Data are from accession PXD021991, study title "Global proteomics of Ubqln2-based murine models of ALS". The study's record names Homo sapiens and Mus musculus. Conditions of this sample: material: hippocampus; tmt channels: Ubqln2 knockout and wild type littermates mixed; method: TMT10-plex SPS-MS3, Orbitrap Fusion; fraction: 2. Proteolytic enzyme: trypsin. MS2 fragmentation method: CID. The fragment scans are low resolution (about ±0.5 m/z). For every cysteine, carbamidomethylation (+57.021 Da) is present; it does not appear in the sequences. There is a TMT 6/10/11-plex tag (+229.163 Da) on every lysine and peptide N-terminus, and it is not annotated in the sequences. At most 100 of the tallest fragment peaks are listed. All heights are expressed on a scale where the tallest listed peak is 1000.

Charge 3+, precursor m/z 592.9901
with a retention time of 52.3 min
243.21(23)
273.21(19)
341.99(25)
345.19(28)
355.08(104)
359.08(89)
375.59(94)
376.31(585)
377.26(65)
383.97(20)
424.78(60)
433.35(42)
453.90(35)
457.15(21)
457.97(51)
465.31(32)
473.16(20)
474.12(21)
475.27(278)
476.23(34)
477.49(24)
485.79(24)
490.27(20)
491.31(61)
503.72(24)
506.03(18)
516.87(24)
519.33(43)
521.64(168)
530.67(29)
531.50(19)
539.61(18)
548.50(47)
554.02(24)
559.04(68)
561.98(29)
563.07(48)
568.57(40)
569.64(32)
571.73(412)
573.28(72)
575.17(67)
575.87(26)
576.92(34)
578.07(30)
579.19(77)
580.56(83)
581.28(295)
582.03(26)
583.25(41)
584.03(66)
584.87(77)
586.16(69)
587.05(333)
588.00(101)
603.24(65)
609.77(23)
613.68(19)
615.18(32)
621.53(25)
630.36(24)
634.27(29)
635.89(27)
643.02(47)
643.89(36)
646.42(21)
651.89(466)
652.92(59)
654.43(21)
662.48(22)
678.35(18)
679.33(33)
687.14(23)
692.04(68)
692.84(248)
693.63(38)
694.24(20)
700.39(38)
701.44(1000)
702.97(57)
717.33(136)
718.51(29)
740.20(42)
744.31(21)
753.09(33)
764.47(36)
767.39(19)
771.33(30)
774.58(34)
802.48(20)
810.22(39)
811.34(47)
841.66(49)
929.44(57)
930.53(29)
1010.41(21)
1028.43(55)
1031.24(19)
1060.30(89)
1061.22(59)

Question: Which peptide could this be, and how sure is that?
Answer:
* ELSPDGTMNQVK (prob. 99%)

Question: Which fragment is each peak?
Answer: 376.31 (y1) | 603.24 (y3) | 717.33 (y4) | 771.33 (b5) | 929.44 (b7) | 1060.30 (b8) | 651.89 (b10^2+) | 701.44 (b11^2+) | 521.64 (b8-H2O^2+) | 475.27 (y2 or y6^2+) | 587.05 (precursor-H2O^3+) | 377.26 (y1 isotope) | 718.51 (y4 isotope) | 930.53 (b7 isotope) | 1061.22 (b8 isotope)

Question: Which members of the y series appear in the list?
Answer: y1, y3 and y4.

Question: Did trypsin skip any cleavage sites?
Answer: None were missed.

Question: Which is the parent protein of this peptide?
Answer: Apolipoprotein D (Apod, P51910, Mus musculus), residues 80 to 91.

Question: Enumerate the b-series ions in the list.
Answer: b5, b7, b8, b10 and b11.